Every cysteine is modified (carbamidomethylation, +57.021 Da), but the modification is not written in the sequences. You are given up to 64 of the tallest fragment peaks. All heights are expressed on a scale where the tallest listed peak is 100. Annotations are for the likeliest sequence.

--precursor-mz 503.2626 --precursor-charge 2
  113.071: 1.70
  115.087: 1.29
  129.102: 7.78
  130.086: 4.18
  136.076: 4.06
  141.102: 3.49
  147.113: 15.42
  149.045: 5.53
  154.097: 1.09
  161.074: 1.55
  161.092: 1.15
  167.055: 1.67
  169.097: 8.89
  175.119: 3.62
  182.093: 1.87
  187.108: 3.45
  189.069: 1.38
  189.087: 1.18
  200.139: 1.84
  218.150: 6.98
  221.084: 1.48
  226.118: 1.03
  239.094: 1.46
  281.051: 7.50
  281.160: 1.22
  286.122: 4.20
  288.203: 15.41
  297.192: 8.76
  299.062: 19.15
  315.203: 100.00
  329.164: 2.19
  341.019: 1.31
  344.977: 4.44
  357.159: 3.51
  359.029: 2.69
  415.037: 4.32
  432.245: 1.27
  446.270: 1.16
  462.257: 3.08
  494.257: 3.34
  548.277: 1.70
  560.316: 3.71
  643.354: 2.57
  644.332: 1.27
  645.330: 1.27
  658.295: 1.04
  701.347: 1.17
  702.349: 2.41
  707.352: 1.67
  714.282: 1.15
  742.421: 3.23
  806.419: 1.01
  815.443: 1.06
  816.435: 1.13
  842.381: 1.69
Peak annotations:
- y1 +R, 175.119
- y2 +L, 288.203
- y4 +SA, 446.270
- y5 +N, 560.316
- y6 +M[Oxidation], 707.352
- y7 +V, 806.419
- y6-CH4SO, 643.354
- y7-CH4SO, 742.421
- b2-H2O, 182.093
- b3-H2O, 281.160
- prec-H2O 2+, 494.257
Peptide: QAVM[Oxidation]NSALR (prob. 0.90)
Modifications: oxidation on M4
Chemical formula: C40H72N14O14S
Theoretical neutral mass: 1004.5073 Da
Precursor error: +3.3 ppm
Matched intensity: 13%
Protein match: RNA-binding protein 7 (RBM7, Q9Y580)
Protein's organism: Homo sapiens

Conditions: The sample was sourced from Homo sapiens. The proteins were cleaved with trypsin. The data were collected using HCD fragmentation.